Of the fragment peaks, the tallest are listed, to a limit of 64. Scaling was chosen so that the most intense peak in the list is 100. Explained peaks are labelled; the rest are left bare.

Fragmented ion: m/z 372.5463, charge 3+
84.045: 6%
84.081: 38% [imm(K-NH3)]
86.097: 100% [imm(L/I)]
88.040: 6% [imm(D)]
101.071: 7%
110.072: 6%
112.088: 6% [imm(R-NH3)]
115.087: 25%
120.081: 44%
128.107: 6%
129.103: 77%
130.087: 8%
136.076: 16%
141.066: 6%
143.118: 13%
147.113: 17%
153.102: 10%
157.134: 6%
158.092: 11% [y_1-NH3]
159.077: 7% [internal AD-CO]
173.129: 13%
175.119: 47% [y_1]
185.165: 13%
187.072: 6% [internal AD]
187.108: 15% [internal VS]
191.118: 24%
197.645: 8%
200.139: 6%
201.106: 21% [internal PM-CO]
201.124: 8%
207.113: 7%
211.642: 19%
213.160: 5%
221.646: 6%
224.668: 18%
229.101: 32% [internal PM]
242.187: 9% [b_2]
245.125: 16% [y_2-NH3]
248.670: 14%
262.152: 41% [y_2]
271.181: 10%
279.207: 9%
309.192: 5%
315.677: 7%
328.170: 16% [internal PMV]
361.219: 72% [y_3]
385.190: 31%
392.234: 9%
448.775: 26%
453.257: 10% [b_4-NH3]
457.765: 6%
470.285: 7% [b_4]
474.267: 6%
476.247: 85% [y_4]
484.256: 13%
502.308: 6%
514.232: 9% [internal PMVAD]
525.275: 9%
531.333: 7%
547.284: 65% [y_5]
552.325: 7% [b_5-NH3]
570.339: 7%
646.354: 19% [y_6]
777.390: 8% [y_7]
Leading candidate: LKPMVADVSR, firm
Modifications: none
Chemical formula: C48H86N14O14S
Monoisotopic mass: 1114.6169 Da
Mass error: +0.2 ppm
Backbone bonds with an ion: 8 of 9
Order not fixed by the main ion series: L1-K2

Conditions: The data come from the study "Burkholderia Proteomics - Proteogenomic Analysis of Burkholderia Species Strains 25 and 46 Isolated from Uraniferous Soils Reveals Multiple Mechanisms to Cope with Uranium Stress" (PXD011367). The biological material was derived from Burkholderia sp. H5.7(2011). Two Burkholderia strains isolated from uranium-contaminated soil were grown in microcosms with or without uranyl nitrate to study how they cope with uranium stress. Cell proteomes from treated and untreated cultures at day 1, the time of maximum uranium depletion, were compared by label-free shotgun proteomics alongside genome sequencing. Experimental condition: strain: SRS-46; genome: SAMN08567954; material: cells; treatment: untreated (no uranium); dose: 0 µM uranium; time: 1 day; medium: 4 M medium with 0.04% yeast extract. Digestion: trypsin. Data were collected on Q Exactive.